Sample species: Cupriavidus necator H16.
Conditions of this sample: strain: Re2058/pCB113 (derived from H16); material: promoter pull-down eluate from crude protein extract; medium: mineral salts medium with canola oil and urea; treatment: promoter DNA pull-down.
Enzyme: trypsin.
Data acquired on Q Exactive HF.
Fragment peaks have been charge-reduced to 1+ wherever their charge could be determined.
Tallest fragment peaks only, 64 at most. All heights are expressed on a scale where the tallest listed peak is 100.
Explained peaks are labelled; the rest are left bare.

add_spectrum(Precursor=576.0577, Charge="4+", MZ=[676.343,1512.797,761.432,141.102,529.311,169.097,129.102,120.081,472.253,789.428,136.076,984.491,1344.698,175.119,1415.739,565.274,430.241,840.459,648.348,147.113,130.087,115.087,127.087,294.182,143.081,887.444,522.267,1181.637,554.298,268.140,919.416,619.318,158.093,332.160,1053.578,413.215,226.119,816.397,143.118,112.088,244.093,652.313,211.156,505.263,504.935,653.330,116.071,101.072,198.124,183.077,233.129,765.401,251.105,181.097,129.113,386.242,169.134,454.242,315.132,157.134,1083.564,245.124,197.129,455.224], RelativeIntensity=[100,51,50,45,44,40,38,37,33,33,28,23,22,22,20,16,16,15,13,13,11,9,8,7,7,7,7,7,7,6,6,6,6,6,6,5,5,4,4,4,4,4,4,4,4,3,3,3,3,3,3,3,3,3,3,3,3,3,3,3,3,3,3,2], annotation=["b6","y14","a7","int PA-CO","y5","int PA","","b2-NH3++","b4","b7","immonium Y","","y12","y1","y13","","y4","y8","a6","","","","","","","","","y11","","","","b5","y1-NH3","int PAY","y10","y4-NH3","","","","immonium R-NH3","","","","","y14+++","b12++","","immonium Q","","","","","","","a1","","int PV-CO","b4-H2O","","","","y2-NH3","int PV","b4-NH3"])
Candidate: RVTDFGIPAYQGRPVDVPASR, confident, 99%
PTMs: none | Theoretical neutral mass: 2300.2026 Da | Bond coverage: 13 of 20 | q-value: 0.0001 | Precursor neutral mass: 2300.202 Da | Order not fixed by the main ion series: R1-D4, P14-D16, P18-S20